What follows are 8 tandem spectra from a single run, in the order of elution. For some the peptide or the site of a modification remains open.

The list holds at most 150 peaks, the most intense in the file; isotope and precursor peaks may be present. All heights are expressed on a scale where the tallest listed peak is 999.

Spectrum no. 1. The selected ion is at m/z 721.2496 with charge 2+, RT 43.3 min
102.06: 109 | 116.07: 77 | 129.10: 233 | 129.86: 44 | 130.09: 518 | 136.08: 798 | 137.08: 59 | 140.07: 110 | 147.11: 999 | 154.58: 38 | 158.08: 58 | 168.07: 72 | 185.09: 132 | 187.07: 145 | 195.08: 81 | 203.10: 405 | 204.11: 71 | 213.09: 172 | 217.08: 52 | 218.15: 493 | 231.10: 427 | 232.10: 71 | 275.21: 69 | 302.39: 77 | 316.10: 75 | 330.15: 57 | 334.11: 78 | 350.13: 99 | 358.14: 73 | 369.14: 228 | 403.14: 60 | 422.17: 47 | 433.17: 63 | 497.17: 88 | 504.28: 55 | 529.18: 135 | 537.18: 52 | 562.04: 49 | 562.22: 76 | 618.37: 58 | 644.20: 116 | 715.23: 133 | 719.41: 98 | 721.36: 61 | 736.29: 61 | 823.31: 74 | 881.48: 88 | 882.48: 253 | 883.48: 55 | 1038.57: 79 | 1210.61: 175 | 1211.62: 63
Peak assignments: 147.11 [y1 +K], 218.15 [y2 +A], 369.14 [y3 +C[Trioxidation]], 529.18 [y4 +C[Carbamidomethyl]], 644.20 [y5 +D], 715.23 [y6 +A], 231.10 [b2 +ET], 129.10 [y1-H2O], 130.09 [y1-NH3], 213.09 [b2-H2O], 433.17 [b4-H2O], 562.22 [b5-H2O], 102.06 [a1], 203.10 [a2], 187.07 [GE internal], 316.10 [GEM[Oxidation]-H2O internal], 334.11 [GEM[Oxidation] internal], 350.13 [YGE internal], 497.17 [YGEM[Oxidation] internal], 136.08 [imm. Y], 137.08 [imm. Y iso1], 204.11 [a2 iso1], 232.10 [b2 iso1]
Assignment: ETYGEM[Oxidation]ADC[Carbamidomethyl]C[Trioxidation]AK (0.90)

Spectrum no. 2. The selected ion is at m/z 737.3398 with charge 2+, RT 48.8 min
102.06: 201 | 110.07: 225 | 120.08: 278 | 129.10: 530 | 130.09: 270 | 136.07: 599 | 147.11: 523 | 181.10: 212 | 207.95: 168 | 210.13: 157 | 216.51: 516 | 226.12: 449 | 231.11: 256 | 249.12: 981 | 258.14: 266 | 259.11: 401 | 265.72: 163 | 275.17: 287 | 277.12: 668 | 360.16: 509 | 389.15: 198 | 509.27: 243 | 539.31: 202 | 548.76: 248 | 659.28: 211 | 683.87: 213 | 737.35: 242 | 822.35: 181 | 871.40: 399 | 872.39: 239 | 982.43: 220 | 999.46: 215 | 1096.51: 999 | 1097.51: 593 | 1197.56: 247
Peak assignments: 147.11 [y1 +K], 275.17 [y2 +Q], 509.27 [y4 +AY], 871.40 [y7 +M[Dioxidation]QA], 999.46 [y8 +Q], 1096.51 [y9 +P], 548.76 [y9 2+], 1197.56 [y10 +T], 277.12 [b2 +EF], 129.10 [y1-H2O], 130.09 [y1-NH3], 258.14 [y2-NH3], 982.43 [y8-NH3], 259.11 [b2-H2O], 360.16 [b3-H2O], 102.06 [a1], 249.12 [a2], 226.12 [PQ internal], 389.15 [PQM[Dioxidation] internal], 659.28 [PQM[Dioxidation]QAA internal], 120.08 [imm. F], 136.07 [imm. Y], 872.39 [y7 iso1], 1097.51 [y9 iso1]
Assignment: EFTPQM[Dioxidation]QAAYQK (0.85)

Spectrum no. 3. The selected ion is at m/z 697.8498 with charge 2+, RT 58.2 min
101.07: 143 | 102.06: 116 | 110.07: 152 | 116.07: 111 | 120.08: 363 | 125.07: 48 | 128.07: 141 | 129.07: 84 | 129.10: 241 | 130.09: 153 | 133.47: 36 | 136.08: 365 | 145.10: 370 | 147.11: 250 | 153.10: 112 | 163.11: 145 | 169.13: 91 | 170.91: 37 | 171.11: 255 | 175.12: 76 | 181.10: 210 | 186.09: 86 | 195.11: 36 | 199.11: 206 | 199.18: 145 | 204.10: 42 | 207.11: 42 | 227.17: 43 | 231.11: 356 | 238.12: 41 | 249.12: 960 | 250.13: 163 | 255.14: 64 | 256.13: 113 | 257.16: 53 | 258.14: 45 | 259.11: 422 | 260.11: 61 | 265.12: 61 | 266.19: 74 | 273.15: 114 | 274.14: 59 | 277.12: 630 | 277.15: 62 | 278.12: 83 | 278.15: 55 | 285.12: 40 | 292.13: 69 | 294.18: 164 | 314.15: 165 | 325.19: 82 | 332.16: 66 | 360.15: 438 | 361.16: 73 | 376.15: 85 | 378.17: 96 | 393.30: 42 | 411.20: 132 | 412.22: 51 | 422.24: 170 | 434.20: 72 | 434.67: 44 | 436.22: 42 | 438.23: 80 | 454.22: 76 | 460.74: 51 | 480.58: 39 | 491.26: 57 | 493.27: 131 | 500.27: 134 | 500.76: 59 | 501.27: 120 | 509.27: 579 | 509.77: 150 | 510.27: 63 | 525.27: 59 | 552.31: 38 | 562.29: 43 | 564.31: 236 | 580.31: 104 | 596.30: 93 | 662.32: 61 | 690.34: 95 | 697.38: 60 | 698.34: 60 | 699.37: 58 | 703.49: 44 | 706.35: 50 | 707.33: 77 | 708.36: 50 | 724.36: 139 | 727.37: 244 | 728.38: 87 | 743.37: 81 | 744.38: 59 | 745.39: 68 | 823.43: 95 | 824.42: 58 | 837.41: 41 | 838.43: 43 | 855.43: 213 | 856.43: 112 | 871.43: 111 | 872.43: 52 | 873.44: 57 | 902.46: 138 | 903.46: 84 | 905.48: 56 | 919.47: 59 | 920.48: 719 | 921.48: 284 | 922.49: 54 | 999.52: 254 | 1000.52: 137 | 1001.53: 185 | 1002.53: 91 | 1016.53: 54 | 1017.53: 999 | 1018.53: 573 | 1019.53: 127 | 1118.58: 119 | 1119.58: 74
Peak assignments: no assignments
Assignment: unidentified

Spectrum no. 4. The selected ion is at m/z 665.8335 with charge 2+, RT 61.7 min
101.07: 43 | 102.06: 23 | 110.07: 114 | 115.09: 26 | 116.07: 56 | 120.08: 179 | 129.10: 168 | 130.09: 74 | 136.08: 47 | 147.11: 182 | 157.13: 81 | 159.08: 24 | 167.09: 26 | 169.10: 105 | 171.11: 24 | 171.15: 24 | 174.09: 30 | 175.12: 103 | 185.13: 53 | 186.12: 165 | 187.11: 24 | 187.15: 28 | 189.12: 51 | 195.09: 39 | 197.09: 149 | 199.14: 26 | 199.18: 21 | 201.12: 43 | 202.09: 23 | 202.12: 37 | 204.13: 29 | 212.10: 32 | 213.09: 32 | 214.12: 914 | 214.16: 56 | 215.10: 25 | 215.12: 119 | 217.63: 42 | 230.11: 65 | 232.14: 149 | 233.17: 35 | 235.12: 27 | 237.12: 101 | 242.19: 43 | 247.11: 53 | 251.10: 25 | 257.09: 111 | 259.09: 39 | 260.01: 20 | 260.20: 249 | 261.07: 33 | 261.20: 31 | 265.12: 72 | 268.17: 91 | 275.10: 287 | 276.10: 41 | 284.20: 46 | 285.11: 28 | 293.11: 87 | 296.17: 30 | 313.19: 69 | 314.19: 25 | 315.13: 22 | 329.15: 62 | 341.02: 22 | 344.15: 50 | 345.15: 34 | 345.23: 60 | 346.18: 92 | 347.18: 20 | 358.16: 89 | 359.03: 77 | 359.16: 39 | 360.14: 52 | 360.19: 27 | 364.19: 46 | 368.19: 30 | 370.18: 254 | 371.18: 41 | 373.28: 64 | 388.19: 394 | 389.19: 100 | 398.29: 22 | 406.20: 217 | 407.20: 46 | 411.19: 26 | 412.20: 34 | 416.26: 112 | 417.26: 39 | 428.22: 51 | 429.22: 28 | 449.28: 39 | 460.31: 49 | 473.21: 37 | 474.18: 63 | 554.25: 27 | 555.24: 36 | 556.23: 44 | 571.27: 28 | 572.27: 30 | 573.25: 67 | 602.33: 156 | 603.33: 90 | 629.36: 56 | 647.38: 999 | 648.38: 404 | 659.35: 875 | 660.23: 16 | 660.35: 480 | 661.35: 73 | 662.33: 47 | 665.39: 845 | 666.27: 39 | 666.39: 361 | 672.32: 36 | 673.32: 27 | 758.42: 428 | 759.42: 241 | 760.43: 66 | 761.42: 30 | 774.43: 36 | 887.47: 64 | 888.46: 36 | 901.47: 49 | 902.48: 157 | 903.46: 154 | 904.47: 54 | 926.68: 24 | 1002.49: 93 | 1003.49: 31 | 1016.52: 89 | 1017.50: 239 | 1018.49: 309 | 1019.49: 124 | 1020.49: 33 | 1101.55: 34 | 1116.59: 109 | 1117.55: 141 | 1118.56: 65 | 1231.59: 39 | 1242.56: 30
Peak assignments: 175.12 [y1 +R], 232.14 [y2 +G], 345.23 [y3 +L], 903.46 [y9], 1018.49 [y10 +D], 1117.55 [y11 +V], 1231.59 [y12 +N], 214.12 [b2 +VN], 313.19 [b3 +V], 428.22 [b4 +D], 571.27 [b5 +E[Methyl]], 197.09 [b2-NH3], 296.17 [b3-NH3], 411.19 [b4-NH3], 554.25 [b5-NH3], 186.12 [a2], 315.13 [AGGE internal], 329.15 [NVD internal], 358.16 [VDE[Methyl] internal], 102.06 [imm. E], 215.12 [b2 iso1], 314.19 [b3 iso1], 359.16 [VDE[Methyl] internal iso1], 429.22 [b4 iso1], 904.47 [y9 iso1], 1019.49 [y10 iso1], 1020.49 [y10 iso2], 1118.56 [y11 iso1]
Assignment: VNVDE[Methyl]AGGETLGR (0.45); or VNVE[Methyl]DAGGETLGR (0.25); or VNVED[Methyl]AGGETLGR (0.05)

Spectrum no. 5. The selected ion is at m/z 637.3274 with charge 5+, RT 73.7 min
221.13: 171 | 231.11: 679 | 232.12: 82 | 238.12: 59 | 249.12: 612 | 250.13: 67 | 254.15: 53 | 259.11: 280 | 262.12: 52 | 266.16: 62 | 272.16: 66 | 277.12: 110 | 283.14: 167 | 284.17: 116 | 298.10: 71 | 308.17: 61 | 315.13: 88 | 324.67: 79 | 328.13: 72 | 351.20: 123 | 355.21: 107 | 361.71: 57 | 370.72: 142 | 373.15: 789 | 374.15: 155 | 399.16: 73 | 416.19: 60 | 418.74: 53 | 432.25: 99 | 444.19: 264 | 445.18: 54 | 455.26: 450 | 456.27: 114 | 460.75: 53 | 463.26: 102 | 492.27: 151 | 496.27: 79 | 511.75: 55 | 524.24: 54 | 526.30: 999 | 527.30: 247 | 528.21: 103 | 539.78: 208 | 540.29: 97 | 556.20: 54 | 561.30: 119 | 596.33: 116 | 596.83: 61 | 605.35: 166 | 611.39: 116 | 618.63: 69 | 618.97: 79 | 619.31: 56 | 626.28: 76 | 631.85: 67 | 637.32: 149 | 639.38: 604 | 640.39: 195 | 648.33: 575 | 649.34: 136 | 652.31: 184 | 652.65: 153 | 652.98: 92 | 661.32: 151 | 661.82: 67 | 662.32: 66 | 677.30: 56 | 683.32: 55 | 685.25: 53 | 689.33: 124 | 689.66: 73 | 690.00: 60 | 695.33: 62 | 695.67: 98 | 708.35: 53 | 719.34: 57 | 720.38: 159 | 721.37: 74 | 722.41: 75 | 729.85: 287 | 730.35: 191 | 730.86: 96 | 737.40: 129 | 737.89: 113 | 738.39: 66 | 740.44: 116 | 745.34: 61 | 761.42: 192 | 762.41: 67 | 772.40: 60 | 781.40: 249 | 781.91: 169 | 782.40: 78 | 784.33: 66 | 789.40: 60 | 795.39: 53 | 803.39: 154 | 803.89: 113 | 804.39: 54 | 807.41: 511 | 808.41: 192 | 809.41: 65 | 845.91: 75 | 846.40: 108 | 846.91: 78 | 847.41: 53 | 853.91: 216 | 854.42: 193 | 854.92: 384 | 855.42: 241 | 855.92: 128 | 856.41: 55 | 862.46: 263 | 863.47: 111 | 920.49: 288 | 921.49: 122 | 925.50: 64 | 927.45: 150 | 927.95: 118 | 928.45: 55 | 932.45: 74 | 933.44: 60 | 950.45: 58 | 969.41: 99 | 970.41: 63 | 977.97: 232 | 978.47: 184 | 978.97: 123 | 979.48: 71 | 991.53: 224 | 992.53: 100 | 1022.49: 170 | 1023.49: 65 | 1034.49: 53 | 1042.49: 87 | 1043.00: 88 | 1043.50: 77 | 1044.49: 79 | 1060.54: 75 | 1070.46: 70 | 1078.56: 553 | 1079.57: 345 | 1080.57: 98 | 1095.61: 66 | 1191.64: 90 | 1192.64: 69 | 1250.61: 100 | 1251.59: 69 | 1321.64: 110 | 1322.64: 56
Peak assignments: 284.17 [y2 +HK], 355.21 [y3 +A], 492.27 [y4 +H], 605.35 [y5 +L], 720.38 [y6 +D], 807.41 [y7 +S], 920.49 [y8 +L], 460.75 [y8 2+], 991.53 [y9 +A], 496.27 [y9 2+], 1078.56 [y10 +S], 539.78 [y10 2+], 1191.64 [y11 +L], 596.33 [y11 2+], 631.85 [y12 2+ +A], 737.40 [y14 2+ +PN], 266.16 [y2-H2O], 789.40 [y7-H2O], 1060.54 [y10-H2O], 846.40 [b16-H2O 2+], 637.32 [p 5+], 254.15 [ALS-H2O internal], 272.16 [ALS internal], 283.14 [PNA internal], 308.17 [VAH internal], 540.29 [y10 2+ iso1], 596.83 [y11 2+ iso1], 737.89 [y14 2+ iso1], 738.39 [y14 2+ iso2], 808.41 [y7 iso1], 809.41 [y7 iso2], 846.91 [b16-H2O 2+ iso1], 847.41 [b16-H2O 2+ iso2], 921.49 [y8 iso1], 992.53 [y9 iso1], 1079.57 [y10 iso1], 1080.57 [y10 iso2], 1192.64 [y11 iso1]
Assignment: K[Acetyl]VADALTNAVAHVDDM[Oxidation]PNALSALSDLHAHK (0.35)

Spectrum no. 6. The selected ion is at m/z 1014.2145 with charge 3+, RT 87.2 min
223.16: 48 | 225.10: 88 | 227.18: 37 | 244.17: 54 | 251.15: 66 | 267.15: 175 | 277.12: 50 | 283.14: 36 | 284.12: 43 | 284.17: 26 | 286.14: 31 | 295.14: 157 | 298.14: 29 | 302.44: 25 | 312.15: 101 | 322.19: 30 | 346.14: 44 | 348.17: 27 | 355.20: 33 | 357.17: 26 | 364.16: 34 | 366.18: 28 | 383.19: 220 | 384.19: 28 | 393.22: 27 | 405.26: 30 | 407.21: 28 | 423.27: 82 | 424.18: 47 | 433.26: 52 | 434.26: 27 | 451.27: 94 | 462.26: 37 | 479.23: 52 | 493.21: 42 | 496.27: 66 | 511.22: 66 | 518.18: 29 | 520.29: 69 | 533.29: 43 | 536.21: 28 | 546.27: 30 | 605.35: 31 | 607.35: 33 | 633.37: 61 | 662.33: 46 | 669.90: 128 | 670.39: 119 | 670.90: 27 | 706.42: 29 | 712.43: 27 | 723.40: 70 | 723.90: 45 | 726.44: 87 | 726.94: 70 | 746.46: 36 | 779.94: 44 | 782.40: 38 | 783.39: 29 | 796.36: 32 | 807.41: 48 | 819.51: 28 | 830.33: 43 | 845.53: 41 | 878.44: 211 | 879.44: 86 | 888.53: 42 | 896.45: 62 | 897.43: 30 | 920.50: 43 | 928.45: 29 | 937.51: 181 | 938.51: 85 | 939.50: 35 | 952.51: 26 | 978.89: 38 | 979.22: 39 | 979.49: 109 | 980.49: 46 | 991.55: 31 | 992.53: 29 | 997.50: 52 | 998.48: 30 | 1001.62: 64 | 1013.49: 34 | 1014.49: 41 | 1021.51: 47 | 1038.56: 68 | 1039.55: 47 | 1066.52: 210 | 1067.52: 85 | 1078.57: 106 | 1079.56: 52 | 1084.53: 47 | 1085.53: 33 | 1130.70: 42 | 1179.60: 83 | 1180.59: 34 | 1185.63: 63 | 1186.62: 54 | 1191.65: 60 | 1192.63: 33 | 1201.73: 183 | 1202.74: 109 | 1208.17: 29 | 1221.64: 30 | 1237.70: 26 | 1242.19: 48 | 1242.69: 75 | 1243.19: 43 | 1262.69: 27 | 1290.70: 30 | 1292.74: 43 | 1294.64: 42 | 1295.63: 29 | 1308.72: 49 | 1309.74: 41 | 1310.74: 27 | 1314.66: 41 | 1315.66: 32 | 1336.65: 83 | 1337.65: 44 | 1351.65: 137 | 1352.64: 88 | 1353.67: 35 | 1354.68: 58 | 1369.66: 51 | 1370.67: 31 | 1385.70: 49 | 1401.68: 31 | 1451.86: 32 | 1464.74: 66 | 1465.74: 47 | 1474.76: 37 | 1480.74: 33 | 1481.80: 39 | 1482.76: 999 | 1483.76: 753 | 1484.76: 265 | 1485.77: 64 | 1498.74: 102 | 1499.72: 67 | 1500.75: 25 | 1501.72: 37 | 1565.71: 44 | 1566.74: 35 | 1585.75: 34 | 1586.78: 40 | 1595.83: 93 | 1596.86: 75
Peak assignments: 462.26 [y4], 533.29 [y5 +A], 267.15 [y5 2+], 937.51 [y9], 1038.56 [y10 +T], 1185.63 [y11 +F], 1314.66 [y12 +E], 1385.70 [y13 +A], 1482.76 [y14 +P], 1595.83 [y15 +L], 227.18 [b2 +LL], 451.27 [b4 +SH], 1292.74 [b12], 723.40 [b13 2+ +H[Oxidation]], 779.94 [b14 2+ +L], 920.50 [y9-NH3], 1464.74 [y14-H2O], 433.26 [b4-H2O], 423.27 [a4], 298.14 [PAE internal], 434.26 [b4-H2O iso1], 723.90 [b13 2+ iso1], 938.51 [y9 iso1], 1186.62 [y11 iso1], 1315.66 [y12 iso1], 1465.74 [y14-H2O iso1], 1483.76 [y14 iso1], 1484.76 [y14 iso2], 1485.77 [y14 iso3]
Assignment: LLSHC[Carbamidomethyl]LLVTLAAH[Oxidation]LPAEFTPAVHASLDK (0.35)

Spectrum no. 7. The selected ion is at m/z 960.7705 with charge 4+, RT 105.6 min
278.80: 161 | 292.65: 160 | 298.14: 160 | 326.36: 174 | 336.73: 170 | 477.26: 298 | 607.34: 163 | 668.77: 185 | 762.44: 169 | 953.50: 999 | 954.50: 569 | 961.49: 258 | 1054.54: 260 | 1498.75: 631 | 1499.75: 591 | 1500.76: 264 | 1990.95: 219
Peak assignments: 953.50 [y9], 477.26 [y9 2+], 1054.54 [y10 +T], 1498.75 [y14], 298.14 [PAE internal], 954.50 [y9 iso1], 1499.75 [y14 iso1], 1500.76 [y14 iso2]
Assignment: VDPVNFKLLSHC[Carbamidomethyl]LLVTLAAHLPAEFTPAVH[Oxidation]ASLDK (0.25); or VDPVNFKLLSHC[Carbamidomethyl]LLVTLAAHLPAEFTP[Oxidation]AVHASLDK (0.10)
The fragments leave the site open.

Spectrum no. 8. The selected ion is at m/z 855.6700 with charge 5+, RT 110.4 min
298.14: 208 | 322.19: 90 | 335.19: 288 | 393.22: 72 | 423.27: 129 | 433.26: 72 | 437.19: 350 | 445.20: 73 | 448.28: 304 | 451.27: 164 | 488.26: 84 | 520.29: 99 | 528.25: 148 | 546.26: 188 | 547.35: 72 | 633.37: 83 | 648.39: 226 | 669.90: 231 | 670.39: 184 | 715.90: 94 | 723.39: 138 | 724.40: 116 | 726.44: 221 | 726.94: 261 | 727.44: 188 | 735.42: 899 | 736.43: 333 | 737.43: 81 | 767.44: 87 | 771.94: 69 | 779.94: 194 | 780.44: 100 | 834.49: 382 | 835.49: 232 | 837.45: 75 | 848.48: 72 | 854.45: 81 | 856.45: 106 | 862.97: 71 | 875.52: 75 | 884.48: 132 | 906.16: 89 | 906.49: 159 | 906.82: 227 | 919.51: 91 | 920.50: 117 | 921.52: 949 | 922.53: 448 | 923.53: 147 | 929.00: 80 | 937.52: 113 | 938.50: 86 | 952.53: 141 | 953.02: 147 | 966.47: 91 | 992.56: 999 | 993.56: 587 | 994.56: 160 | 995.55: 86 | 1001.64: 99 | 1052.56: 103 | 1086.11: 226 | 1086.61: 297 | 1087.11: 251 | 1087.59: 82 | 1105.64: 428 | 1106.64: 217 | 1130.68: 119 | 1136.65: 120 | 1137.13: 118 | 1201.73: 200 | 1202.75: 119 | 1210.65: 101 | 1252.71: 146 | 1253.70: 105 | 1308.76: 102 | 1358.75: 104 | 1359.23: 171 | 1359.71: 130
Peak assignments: 335.19 [y3 +TSK], 448.28 [y4 +L], 547.35 [y5 +V], 648.39 [y6 +T], 735.42 [y7 +S], 834.49 [y8 +V], 921.52 [y9 +S], 992.56 [y10 +A], 1105.64 [y11 +L], 1252.71 [y12 +F], 848.48 [y16 2+], 952.53 [y18 2+ +HA], 1086.11 [y21 2+ +PAV], 1136.65 [y22 2+ +T], 1358.75 [y26 2+], 906.16 [y26 3+], 451.27 [b4], 837.45 [b7 +C[Carbamidomethyl]LL], 723.39 [b13 2+], 779.94 [b14 2+ +L], 520.29 [b14 3+], 1052.56 [b19 2+], 433.26 [b4-H2O], 919.51 [b17-H2O 2+], 298.14 [PAE internal], 546.26 [PAEFT internal], 736.43 [y7 iso1], 737.43 [y7 iso2], 780.44 [b14 2+ iso1], 835.49 [y8 iso1], 906.49 [y26 3+ iso1], 906.82 [y26 3+ iso2], 922.53 [y9 iso1], 923.53 [y9 iso2], 953.02 [y18 2+ iso1], 993.56 [y10 iso1], 994.56 [y10 iso2], 1086.61 [y21 2+ iso1], 1087.11 [y21 2+ iso2], 1106.64 [y11 iso1]
Assignment: LLSHC[Carbamidomethyl]LLVTLAAH[Oxidation]LPAEFTPAVHASLDKFLASVSTVLTSK (0.30)

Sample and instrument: Species: Homo sapiens. Wound fluid proteins separated by gel; gel regions excised, reduced, alkylated, in-gel trypsin digested; retention time peptide standards spiked; nano-LC with trap column, 90 min gradient; Q Exactive HF data-dependent acquisition, label-free. Sample conditions: material: wound fluid; clinical group: fingertip amputation wound; treatment: silicone finger cap. Protease used: trypsin. MS used: Q Exactive HF.